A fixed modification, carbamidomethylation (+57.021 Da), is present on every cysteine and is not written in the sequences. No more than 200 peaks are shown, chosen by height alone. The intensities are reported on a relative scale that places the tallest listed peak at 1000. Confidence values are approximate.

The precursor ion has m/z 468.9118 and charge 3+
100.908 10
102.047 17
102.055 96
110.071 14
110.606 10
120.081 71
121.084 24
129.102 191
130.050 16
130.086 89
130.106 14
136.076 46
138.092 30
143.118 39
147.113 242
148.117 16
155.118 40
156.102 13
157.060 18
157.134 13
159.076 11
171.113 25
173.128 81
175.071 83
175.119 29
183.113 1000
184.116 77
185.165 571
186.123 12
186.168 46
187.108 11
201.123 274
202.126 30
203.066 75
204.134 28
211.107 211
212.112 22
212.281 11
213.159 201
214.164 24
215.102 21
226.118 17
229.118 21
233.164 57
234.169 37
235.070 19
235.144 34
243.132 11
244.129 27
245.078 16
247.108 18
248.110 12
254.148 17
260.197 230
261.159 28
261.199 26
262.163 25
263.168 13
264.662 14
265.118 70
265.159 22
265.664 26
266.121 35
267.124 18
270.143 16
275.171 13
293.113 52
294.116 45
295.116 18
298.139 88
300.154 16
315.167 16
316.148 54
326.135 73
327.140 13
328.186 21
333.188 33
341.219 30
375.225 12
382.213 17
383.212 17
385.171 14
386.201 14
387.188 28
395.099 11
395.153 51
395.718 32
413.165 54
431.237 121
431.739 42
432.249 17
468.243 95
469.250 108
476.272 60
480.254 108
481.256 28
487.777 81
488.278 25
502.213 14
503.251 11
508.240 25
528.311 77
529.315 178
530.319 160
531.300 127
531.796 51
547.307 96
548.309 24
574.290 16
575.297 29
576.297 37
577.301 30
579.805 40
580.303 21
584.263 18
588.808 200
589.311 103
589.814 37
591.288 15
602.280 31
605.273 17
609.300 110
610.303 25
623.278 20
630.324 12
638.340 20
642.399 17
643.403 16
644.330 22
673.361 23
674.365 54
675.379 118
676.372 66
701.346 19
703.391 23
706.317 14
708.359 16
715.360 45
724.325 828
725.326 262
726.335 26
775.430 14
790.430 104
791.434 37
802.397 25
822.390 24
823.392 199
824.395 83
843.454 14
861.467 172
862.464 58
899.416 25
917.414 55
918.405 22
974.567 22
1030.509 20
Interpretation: EVDSLADKASEIK, secure
Modified residues: none; Molecular formula: C59H101N15O24; Share of listed intensity explained: 31%; Bond coverage: 10 of 12; Precursor neutral mass: 1403.714 Da
Fragment annotation: 147.113 -> y1 | 260.197 -> y2 | 476.272 -> y4 | 547.307 -> y5 | 790.430 -> y7 | 395.718 -> y7++ | 861.467 -> y8 | 431.237 -> y8++ | 487.777 -> y9++ | 531.300 -> y10++ | 588.808 -> y11++ | 638.340 -> y12++ | 229.118 -> b2 | 129.102 -> y1-H2O | 130.086 -> y1-NH3 | 843.454 -> y8-H2O | 579.805 -> y11-H2O++ | 211.107 -> b2-H2O | 326.135 -> b3-H2O | 413.165 -> b4-H2O | 102.055 -> a1 | 201.123 -> a2 | 316.148 -> a3 | 300.154 -> internal LAD | 315.167 -> internal ADK | 386.201 -> internal ADKA | 387.188 -> internal DSLA | 130.106 -> y1-H2O isotope | 148.117 -> y1 isotope | 202.126 -> a2 isotope | 212.112 -> b2-H2O isotope | 261.199 -> y2 isotope | 327.140 -> b3-H2O isotope | 431.739 -> y8++ isotope | 488.278 -> y9++ isotope | 548.309 -> y5 isotope | 580.303 -> y11-H2O++ isotope | 589.311 -> y11++ isotope | 589.814 -> y11++ 2nd isotope | 791.434 -> y7 isotope | 862.464 -> y8 isotope

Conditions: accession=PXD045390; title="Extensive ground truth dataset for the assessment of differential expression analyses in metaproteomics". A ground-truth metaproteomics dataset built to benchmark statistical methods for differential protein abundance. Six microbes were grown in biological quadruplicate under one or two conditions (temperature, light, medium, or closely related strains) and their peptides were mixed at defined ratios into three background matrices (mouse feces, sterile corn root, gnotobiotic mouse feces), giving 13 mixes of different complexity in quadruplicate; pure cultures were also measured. Protease for the digest: trypsin. MS2 spectra: HCD, acquired on Orbitrap Exploris 480.